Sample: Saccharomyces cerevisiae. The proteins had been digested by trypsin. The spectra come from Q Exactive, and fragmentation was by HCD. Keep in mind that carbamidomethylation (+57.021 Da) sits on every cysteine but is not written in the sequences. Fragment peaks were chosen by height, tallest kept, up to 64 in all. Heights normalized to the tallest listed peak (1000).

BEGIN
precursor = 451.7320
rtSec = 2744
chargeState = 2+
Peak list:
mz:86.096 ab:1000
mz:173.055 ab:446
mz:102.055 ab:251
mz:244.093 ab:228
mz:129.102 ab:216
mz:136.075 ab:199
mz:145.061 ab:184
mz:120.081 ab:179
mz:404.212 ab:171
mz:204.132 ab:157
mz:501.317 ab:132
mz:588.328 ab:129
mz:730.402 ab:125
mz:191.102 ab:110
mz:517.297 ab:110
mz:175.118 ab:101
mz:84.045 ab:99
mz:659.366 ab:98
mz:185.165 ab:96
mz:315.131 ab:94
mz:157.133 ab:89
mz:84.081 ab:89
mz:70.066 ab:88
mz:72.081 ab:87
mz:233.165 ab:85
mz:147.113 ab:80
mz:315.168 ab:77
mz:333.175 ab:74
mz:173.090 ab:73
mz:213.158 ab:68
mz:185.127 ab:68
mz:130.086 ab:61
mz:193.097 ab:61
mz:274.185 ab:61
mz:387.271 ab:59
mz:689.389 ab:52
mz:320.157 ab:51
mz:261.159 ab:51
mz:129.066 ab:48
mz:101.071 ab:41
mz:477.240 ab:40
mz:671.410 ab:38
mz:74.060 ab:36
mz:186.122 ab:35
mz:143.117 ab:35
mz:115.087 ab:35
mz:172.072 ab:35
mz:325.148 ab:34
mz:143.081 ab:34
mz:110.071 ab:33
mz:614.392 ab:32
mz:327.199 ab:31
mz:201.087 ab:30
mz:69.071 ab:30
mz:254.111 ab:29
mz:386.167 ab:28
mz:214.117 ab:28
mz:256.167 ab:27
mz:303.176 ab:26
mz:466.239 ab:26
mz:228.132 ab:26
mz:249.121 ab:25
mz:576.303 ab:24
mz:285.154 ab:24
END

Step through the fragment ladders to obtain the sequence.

Precursor: m/z 451.7320; charge: 2+; neutral mass: 901.449 Da.

For the y series, read from the C-terminus and start from water plus a proton (19.018):
y1 147.113: +128.095 = K
y2 204.132: +57.019 = G
y3 333.175: +129.043 = E
y4 404.212: +71.037 = A
y5 517.297: +113.085 = L/I
y6 588.328: +71.031 = A
y7 659.366: +71.038 = A
y8 730.402: +71.036 = A
Gap between the last y ion and the whole peptide (MH+): 172.05 = a gap, perhaps D + G

b series (read from the N-terminus; start 1.007, a proton):
b 173.055: +172.048 = a gap, perhaps D + G
b 244.093: +71.038 = A
b 315.131: +71.038 = A
b 386.167: +71.036 = A

Partial sequence: {172.048}AAALAEGK. Mass does not tell L from I, so L stands for either.

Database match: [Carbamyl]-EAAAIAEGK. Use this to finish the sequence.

172.048 Da is [Carbamyl]-E, whose residues add up to 172.048.
Peptide mass: 901.451 Da (calculated).

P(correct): 90%
Fragment assignments: 147.113 y1, 204.132 y2, 333.175 y3, 404.212 y4, 517.297 y5, 588.328 y6, 659.366 y7, 730.402 y8, 173.055 b1, 244.093 b2, 315.131 b3, 386.167 b4, 129.102 y1-18, 130.086 y1-17, 186.122 y2-18, 315.168 y3-18, 145.061 a1, 115.087 AA-28 internal, 143.081 AA internal, 157.133 AI-28 internal, 173.090 AE-28 internal, 185.127 AI internal, 201.087 AE internal, 214.117 AAA internal, 327.199 AAAI internal, 84.045 imm. E-18, 84.081 imm. K-17, 86.096 imm. L/I, 102.055 imm. E